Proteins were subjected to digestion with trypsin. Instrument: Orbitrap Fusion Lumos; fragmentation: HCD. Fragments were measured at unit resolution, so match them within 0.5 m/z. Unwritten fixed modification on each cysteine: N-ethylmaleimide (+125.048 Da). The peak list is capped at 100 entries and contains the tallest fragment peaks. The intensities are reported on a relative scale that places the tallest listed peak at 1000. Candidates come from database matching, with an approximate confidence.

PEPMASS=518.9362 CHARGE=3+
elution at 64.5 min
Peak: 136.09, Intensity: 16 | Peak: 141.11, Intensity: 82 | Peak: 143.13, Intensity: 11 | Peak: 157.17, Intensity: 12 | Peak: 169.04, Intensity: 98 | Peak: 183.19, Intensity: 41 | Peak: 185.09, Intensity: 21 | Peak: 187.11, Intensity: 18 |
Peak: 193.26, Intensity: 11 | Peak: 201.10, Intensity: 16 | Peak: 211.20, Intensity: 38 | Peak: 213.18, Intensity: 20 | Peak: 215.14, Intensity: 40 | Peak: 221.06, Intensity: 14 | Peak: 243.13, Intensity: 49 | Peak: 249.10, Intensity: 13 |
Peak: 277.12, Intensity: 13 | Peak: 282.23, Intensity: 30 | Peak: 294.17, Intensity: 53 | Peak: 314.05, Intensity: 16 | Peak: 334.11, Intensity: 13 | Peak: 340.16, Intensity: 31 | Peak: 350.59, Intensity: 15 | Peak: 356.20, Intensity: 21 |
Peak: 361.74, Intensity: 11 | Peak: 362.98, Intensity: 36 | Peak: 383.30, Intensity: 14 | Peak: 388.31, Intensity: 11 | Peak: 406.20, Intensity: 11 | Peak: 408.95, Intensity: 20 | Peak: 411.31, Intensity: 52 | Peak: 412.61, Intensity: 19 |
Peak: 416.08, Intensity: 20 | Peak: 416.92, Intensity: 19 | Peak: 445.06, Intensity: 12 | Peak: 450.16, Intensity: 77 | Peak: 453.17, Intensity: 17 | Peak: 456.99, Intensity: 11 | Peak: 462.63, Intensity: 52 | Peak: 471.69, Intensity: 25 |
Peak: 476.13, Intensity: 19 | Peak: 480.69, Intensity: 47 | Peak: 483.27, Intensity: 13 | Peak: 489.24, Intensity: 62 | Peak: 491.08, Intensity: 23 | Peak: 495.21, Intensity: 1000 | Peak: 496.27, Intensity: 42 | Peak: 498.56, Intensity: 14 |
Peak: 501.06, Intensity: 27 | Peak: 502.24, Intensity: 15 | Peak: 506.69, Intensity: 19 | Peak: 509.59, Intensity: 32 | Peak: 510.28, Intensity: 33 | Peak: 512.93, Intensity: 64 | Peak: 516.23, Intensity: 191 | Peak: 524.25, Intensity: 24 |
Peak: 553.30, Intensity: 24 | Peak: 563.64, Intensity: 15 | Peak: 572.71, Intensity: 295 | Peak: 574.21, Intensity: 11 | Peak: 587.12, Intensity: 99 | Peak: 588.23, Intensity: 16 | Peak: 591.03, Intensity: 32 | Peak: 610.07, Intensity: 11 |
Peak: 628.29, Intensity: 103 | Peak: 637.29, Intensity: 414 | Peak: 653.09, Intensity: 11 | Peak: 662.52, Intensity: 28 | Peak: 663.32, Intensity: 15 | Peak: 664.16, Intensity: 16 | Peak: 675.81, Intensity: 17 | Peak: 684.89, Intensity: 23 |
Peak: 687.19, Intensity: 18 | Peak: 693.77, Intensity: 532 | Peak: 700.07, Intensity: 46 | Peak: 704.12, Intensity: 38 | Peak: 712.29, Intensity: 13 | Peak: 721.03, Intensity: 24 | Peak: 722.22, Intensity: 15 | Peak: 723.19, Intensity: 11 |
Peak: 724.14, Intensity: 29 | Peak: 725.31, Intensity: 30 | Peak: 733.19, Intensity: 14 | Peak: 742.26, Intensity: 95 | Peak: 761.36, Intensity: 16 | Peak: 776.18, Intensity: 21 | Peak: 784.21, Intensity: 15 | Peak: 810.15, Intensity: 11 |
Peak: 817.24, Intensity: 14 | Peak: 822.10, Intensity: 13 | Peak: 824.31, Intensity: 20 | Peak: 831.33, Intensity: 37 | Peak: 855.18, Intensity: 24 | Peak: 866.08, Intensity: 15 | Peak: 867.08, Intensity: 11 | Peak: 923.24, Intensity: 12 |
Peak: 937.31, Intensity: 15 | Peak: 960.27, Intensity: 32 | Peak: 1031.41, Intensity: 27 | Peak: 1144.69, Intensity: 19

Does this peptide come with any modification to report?
No modification to report.

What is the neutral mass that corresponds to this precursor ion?
Computed: 1553.787 Da. Method: (m/z − 1.00728) × 3.

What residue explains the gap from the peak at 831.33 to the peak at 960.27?
The match is glutamate (E): gap 128.94, residue mass 129.04.

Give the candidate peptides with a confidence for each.
APLELAEMLHSTSR (very strong)

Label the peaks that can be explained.
141.11 a2+; 169.04 b2+; 282.23 b3+; 294.17 y5++; 411.31 b4+; 416.08 y7++; 450.16 y4+; 480.69 y8++; 495.21 y13+++; 516.23 y9++; 524.25 b5+; 553.30 b10++; 572.71 y10++; 587.12 y5+; 588.23 y5+ iso1; 628.29 y11-H2O++; 637.29 y11++; 693.77 y12++; 742.26 y13++; 831.33 y7+; 960.27 y8+; 1031.41 y9+

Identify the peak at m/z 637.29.
The signal at m/z 637.29 corresponds to y11++, namely the last 11 residues (ELAEMLHSTSR), charge 2+.